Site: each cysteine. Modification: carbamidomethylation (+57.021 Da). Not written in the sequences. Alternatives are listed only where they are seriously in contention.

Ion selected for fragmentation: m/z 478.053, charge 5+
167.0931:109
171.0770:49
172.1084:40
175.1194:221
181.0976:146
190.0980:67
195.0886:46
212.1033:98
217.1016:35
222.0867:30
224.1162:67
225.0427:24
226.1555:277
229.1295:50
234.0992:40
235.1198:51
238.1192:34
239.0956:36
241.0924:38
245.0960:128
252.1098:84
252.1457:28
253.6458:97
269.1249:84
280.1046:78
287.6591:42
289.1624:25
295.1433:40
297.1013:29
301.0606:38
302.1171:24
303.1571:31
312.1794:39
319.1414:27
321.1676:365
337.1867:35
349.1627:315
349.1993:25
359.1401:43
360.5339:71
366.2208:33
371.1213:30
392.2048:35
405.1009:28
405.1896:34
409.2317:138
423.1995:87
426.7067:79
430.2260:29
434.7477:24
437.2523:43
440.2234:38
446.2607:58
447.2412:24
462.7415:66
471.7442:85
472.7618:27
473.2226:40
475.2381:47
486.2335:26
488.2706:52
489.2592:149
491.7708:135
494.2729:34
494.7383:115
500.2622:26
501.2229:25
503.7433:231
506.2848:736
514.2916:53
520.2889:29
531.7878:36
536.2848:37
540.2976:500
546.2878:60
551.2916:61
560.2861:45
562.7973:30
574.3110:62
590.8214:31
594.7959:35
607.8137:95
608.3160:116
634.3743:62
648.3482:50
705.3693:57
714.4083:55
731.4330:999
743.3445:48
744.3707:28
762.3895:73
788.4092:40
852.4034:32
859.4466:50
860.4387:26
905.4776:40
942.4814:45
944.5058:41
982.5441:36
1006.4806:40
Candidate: M(ox)PGGPKPGGGPGLSTPGGHPKPPHR
Probability: 98%
Other contenders: none close
PTMs: oxidation on M1
Formula: C104H164N34O29S
Intensity explained: 70%
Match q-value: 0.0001
Protein match: Splicing factor, proline- and glutamine-rich (SFPQ, P23246)
Residues: 212-236
Measured neutral mass: 2385.229 Da
Order taken from the database: M1-P2, P5-G10
Assigned peaks:
731.4330,y6
506.2848,y4
540.2976,y10++
349.1627,int(PGGH)
226.1555,int(PK)
503.7433,b12++
175.1194,y1
489.2592,y4-NH3
181.0976,b2-CH4SO
409.2317,y3
491.7708,y9++
245.0960,b2
494.7383,b12-H2O++
167.0931,int(GH-CO)
212.1033,int(PGG)
253.6458,y4++
423.1995,int(PGGGPG)
269.1249,int(PGGG)
252.1098,int(GGH)
426.7067,b10++
360.5339,y10+++
574.3110,int(PGGHPK)
634.3743,y5
714.4083,y6-NH3
488.2706,y4-H2O
235.1198,int(HP)
475.2381,b11++
195.0886,int(GH)
942.4814,b12-CH4SO
560.2861,b13++
437.2523,int(PGGPK)
359.1401,b4
788.4092,b10-CH4SO
1006.4806,b12
295.1433,b4-CH4SO
312.1794,y2
531.7878,y10-NH3++
982.5441,y9
217.1016,a2
392.2048,y3-NH3
594.7959,b14-H2O++
238.1192,b3-CH4SO
494.2729,int(PKPGGG)
366.2208,y6++
852.4034,b10
590.8214,y11++
520.2889,b6-CH4SO
302.1171,b3
434.7477,y7++

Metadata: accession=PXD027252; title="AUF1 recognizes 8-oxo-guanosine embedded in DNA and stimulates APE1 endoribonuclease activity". The material is from Homo sapiens. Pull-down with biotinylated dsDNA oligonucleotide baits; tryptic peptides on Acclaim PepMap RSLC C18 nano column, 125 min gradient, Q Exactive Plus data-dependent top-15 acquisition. Enzymatic digestion was performed using trypsin. Tandem mass spectra were obtained by HCD.